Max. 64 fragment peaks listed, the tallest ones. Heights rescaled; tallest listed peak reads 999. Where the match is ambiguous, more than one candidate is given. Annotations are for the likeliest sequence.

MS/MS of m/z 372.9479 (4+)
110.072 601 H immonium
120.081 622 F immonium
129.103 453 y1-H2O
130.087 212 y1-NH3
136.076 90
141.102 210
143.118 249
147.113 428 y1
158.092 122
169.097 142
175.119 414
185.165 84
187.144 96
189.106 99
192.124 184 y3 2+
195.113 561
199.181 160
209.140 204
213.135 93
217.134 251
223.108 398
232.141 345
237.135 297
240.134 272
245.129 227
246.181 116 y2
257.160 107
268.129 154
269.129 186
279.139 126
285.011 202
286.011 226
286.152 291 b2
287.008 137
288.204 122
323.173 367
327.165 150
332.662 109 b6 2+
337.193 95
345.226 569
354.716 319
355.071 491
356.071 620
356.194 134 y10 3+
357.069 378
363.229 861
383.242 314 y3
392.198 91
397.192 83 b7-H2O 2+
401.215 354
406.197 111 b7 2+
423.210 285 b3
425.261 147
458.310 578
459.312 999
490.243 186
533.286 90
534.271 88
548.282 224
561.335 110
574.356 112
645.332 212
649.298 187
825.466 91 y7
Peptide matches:
1) ERHPGSFD(-h2o)VVHVK (confidence 0.80)
2) ERHPGS(-h2o)FDVVHVK (confidence 0.05)
Localization is not certain.
Observed mass: 1487.762 Da

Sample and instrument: The sample was taken from Homo sapiens. Experimental condition: material: anti-Flag immunoprecipitate from whole-cell lysate; extract: Flag affinity pull-down, SDS-PAGE gel bands. The protein sample was treated with trypsin for digestion. Spectra were acquired by HCD fragmentation; the instrument was Q Exactive HF.